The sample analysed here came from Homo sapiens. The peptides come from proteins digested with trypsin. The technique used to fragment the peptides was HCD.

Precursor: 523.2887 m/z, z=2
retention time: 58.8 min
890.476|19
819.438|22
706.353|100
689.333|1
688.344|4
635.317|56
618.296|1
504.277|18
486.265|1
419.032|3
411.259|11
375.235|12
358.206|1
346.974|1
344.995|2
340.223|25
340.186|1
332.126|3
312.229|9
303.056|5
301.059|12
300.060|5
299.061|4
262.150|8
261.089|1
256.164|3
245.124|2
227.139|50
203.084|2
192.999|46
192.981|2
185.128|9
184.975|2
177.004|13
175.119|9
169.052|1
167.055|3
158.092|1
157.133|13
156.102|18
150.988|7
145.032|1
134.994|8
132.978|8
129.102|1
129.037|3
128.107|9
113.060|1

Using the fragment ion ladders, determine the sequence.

Precursor record: m/z 523.2887 | charge 2+ | neutral mass 1044.563 Da.

Here is the y series, read from the C-terminus and starting from water plus a proton (19.018):
y1 175.119: +156.101 = R
y2 262.150: +87.031 = S
y3 375.235: +113.085 = L/I
y4 504.277: +129.042 = E
y5 635.317: +131.040 = M
y6 706.353: +71.036 = A
y7 819.438: +113.085 = L/I
y8 890.476: +71.038 = A
Going from the last y ion to the whole peptide (MH+): 155.09 = L/I with the terminal +42.01

With a proton (1.007) as the starting point, the b ladder from the N-terminus reads:
b1 156.102: +155.095 = L/I with the terminal +42.01
b2 227.139: +71.037 = A
b3 340.223: +113.084 = L/I
b4 411.259: +71.036 = A

(ac)-LALAMELSR is the matched peptide, and its calculated mass is 1044.564 Da. These steps cannot tell L from I.

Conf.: 99%
Fragment assignments: 128.107: a1, 156.102: b1, 157.133: internal AL-CO, 158.092: y1-NH3, 175.119: y1, 185.128: internal AL, 203.084: internal AM, 227.139: b2, 245.124: y2-NH3, 256.164: internal ALA, 261.089: internal ME, 262.150: y2, 312.229: a3, 332.126: internal AME, 340.223: b3, 358.206: y3-NH3, 375.235: y3, 411.259: b4, 486.265: y4-H2O, 504.277: y4, 618.296: y5-NH3, 635.317: y5, 688.344: y6-H2O, 689.333: y6-NH3, 706.353: y6, 819.438: y7, 890.476: y8